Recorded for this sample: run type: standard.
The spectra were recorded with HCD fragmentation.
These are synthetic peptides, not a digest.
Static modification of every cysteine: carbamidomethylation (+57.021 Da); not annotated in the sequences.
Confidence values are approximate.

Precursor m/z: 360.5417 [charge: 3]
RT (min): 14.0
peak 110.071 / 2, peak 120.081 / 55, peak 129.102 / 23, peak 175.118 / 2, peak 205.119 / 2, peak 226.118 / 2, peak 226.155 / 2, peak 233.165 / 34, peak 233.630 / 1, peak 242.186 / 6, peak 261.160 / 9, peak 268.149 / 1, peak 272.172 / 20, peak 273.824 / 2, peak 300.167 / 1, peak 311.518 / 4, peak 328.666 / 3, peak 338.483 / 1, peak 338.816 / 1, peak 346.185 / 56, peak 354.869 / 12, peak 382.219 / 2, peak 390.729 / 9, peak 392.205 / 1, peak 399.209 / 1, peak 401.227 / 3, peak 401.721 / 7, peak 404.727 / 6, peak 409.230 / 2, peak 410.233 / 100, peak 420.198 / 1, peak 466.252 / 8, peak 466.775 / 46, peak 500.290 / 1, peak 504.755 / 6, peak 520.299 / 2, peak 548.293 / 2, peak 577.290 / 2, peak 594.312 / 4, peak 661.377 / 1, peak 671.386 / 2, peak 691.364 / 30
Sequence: FLKPQGHPR
Probability correct: 99%
Mods: none; Formula: C50H78N16O11; Calculated mass: 1078.6036 Da; Precursor mass error: -0.3 ppm
Fragment matches:
* 175.118 = y(1)
* 272.172 = y(2)
* 409.230 = y(3)
* 205.119 = y(3)(2+)
* 466.252 = y(4)
* 233.630 = y(4)(2+)
* 594.312 = y(5)
* 691.364 = y(6)
* 346.185 = y(6)(2+)
* 410.233 = y(7)(2+)
* 273.824 = y(7)(3+)
* 466.775 = y(8)(2+)
* 311.518 = y(8)(3+)
* 261.160 = b(2)
* 671.386 = b(6)
* 404.727 = b(7)(2+)
* 392.205 = y(3)-NH3
* 577.290 = y(5)-NH3
* 401.721 = y(7)-NH3(2+)
* 233.165 = a(2)
* 354.869 = p-NH3(3+)
* 226.118 = internal PQ
* 226.155 = internal KP
* 242.186 = internal LK
* 420.198 = internal PQGH
* 110.071 = imm H
* 120.081 = imm F